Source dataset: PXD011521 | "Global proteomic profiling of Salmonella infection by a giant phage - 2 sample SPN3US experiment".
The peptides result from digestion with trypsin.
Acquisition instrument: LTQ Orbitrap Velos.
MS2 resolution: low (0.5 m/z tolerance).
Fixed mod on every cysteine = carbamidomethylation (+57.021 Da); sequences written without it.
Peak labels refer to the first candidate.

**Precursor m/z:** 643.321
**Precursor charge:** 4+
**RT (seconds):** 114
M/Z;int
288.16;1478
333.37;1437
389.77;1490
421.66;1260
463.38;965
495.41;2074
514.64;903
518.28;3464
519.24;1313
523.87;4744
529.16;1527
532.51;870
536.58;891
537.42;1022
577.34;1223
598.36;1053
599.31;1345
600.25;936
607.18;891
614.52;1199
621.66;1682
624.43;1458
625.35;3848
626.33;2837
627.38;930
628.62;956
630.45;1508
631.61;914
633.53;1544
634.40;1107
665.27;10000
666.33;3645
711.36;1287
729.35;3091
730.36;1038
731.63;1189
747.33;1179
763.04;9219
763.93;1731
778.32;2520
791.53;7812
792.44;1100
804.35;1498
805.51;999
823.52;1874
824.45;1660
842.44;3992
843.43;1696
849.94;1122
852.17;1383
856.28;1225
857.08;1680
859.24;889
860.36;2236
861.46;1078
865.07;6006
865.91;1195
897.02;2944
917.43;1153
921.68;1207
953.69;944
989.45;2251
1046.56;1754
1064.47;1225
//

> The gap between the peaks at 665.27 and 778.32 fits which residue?
Between the peaks lies a gap of 113.05, matching leucine or isoleucine (L/I), for which the residue mass is 113.08.

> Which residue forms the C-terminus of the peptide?
R = arginine.

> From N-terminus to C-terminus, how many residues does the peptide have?
Residue count: 23.

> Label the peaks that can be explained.
* 288.16 = y2
* 518.28 = y4
* 665.27 = y5
* 778.32 = y6
* 463.38 = y7++
* 763.04 = y12++
* 791.53 = y13++
* 865.07 = y14++
* 921.68 = y15++
* 529.16 = b6
* 729.35 = b8
* 842.44 = b9
* 989.45 = b10
* 1046.56 = b11
* 523.87 = b11++
* 823.52 = b16++
* 897.02 = b17++
* 953.69 = b18++
* 711.36 = b8-H2O
* 519.24 = y4 M+1
* 666.33 = y5 M+1
* 730.36 = b8 M+1
* 843.43 = b9 M+1

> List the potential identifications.
ATGIADTVLFGPEPEFFLFDDIR
Est. probability: 99%

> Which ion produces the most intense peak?
The annotation at m/z 665.27 is y5, which stands for the last 5 residues (FDDIR), charge 1+.

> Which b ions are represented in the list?
b6, b8, b9, b10, b11, b16, b17 and b18.